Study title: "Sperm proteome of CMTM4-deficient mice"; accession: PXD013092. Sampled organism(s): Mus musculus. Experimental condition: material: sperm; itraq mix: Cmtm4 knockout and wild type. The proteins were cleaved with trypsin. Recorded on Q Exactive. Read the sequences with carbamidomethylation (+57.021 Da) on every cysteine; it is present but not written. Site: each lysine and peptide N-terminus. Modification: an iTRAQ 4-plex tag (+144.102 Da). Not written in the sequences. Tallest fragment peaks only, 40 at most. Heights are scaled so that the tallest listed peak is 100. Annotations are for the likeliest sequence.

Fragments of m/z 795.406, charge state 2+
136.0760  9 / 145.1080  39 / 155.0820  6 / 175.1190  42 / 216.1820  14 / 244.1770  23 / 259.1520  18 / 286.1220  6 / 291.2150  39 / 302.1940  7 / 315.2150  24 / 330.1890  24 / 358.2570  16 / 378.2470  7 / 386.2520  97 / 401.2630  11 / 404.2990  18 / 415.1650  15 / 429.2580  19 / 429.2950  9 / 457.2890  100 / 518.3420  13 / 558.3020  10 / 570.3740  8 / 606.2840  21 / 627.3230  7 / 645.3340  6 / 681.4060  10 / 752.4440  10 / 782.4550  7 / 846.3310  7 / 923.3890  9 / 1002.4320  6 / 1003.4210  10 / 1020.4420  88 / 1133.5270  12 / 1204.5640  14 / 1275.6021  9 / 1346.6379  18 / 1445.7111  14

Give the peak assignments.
[(175.1190, "y1"), (606.2840, "y5"), (923.3890, "y8"), (1020.4420, "y9"), (1133.5270, "y10"), (1204.5640, "y11"), (1275.6021, "y12"), (1346.6379, "y13"), (244.1770, "b1"), (315.2150, "b2"), (386.2520, "b3"), (457.2890, "b4"), (570.3740, "b5"), (1002.4320, "y9-H2O"), (1003.4210, "y9-NH3"), (216.1820, "a1"), (358.2570, "a3"), (429.2950, "a4"), (155.0820, "internal PG"), (286.1220, "internal PGM"), (415.1650, "internal PGME"), (145.1080, "tag ion")]

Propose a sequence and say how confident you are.
VAAALPGMESTQDR
ID confidence: 99%

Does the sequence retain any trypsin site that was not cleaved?
No missed cleavages.